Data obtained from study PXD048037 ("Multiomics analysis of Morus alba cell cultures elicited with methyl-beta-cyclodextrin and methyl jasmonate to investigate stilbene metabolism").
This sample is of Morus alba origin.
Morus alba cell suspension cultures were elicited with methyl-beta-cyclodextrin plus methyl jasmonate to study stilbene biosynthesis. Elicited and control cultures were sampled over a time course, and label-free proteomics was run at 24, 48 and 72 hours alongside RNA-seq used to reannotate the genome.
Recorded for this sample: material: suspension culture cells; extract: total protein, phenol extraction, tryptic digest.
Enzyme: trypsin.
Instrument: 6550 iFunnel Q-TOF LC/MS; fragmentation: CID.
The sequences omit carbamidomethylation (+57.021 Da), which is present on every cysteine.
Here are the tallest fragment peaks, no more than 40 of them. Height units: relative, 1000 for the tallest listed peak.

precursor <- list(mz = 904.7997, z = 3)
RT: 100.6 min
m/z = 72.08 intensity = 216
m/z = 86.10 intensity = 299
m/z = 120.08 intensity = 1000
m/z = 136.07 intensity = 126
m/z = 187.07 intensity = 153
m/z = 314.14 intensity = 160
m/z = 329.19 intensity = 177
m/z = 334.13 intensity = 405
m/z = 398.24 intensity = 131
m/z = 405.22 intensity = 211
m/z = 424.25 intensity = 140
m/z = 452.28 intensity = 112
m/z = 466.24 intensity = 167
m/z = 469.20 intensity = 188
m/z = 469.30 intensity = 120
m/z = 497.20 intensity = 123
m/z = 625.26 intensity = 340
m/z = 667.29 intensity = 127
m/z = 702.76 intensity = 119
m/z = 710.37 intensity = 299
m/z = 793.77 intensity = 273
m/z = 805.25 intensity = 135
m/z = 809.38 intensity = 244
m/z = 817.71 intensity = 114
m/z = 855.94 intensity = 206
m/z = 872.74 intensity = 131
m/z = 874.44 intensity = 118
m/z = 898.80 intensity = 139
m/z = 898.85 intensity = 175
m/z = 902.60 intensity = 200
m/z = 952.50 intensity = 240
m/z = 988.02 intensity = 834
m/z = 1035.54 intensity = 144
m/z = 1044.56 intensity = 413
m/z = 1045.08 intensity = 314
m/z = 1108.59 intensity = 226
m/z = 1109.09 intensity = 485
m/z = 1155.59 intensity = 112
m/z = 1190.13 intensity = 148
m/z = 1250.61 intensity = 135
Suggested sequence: ADFYQLAGVVAVEVTGGPEVPFHPGR
Match probability: 90%
Modifications: none | Theoretical neutral mass: 2711.3708 Da | Cleavages seen: 11 of 25 | Protein match: L-ascorbate peroxidase (APX, A0A2P1EDR3) | Position in protein: 94-119 | Measured neutral mass: 2711.377 Da | Order taken from the database: A1-F3, G8-V9, V10-V14, T15-G17, P18-E19, P21-H23, P24-R26
Peak annotations:
| m/z | ion |
|---|---|
| 72.08 | immonium V |
| 86.10 | immonium L/I |
| 120.08 | immonium F |
| 329.19 | y3 |
| 334.13 | b3 |
| 405.22 | y7 2+ |
| 469.20 | a4 |
| 497.20 | b4 |
| 625.26 | b5 |
| 710.37 | y6 |
| 809.38 | b7 |
| 874.44 | y17 2+ |
| 898.80 | precursor-H2O 3+ |
| 952.50 | y19 2+ |
| 988.02 | y20 2+ |
| 1035.54 | y9 |
| 1044.56 | y21 2+ |
| 1108.59 | y22 2+ |
| 1109.09 | y22 2+ isotope |
| 1190.13 | y23 2+ |
| 1250.61 | y12 |